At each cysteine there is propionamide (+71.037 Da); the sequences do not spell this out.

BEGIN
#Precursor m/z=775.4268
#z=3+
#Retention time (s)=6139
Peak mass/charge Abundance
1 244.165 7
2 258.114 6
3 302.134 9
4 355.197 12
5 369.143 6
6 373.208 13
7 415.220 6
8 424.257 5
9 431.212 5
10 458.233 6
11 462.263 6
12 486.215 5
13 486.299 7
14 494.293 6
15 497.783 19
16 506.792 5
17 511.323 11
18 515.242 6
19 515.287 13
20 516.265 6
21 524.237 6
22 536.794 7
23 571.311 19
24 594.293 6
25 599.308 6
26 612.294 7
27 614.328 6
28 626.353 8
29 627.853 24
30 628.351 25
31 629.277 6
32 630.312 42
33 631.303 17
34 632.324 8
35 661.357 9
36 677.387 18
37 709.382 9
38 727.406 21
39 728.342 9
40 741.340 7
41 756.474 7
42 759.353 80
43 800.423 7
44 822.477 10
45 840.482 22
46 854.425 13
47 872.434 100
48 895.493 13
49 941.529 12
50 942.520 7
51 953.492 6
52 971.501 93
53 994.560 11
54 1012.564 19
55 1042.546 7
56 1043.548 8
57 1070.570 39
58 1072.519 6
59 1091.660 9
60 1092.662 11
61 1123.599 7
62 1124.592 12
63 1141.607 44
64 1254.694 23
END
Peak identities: 244.165 is y2, 302.134 is int(TAE), 355.197 is y3-18, 373.208 is y3, 415.220 is int(ITAE), 431.212 is int(DTIT), 494.293 is b5-17, 511.323 is b5, 515.287 is y5, 612.294 is y6-18, 626.353 is b6, 630.312 is y6, 709.382 is b7-18, 727.406 is b7, 741.340 is y7-18, 759.353 is y7, 822.477 is b8-18, 840.482 is b8, 854.425 is y8-18, 872.434 is y8, 941.529 is b9, 953.492 is y9-18, 971.501 is y9, 994.560 is b10-18, 1012.564 is b10, 1070.570 is y10, 1123.599 is b11-18, 1124.592 is b11-17, 1141.607 is b11, 1254.694 is b12
Candidate peptides:
1. VLGLQDTITAELVVIEDAAEPK: confident
Elemental formula: C103H174N24O36; Backbone bonds with an ion: 15 of 21; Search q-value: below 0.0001; Precursor neutral mass: 2323.259 Da; Order not fixed by the main ion series: V1-Q5, P21-K22

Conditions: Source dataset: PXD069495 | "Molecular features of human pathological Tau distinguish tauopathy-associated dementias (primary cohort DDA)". The sample analysed here came from Homo sapiens. Sample conditions: material: cerebral cortex; clinical group: chronic traumatic encephalopathy; extract: sarkosyl-insoluble fraction. Cleavage enzyme: trypsin. The data come from timsTOF Pro.